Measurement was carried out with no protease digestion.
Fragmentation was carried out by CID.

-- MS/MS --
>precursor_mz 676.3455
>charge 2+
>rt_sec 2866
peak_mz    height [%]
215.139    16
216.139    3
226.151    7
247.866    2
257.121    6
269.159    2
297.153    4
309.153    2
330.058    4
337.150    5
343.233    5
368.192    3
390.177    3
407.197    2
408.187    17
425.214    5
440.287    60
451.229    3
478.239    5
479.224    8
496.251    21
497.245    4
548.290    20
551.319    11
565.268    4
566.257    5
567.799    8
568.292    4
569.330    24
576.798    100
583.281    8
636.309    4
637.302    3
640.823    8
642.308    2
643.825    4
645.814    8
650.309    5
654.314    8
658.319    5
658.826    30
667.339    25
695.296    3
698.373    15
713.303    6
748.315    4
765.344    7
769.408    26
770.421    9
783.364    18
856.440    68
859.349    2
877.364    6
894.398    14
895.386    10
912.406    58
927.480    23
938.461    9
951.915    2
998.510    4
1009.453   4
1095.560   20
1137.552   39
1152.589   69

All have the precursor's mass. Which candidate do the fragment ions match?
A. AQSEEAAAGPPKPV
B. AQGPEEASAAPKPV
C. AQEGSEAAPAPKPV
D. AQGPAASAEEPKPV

Candidate D. Matches (b and y ions) = 9 for A, 13 for B, 9 for C and 23 for D.

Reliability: 99%
Marked peaks: y2 215.139, b3 257.121, b4-NH3 337.150, y3 343.233, b5-NH3 408.187, b5 425.214, y4 440.287, b6-H2O 478.239, b6-NH3 479.224, b6 496.251, y11(2+) 548.290, y5-H2O 551.319, b7-H2O 565.268, b7-NH3 566.257, y12-H2O(2+) 567.799, y5 569.330, y12(2+) 576.798, b7 583.281, b8-H2O 636.309, y13(2+) 640.823, b8 654.314, prec-H2O(2+) 667.339, y6 698.373, b9-H2O 765.344, y7 769.408, b9 783.364, y8 856.440, b10-H2O 894.398, b10-NH3 895.386, b10 912.406, y9 927.480, y10 998.510, b11 1009.453, y11 1095.560, b12 1137.552, y12 1152.589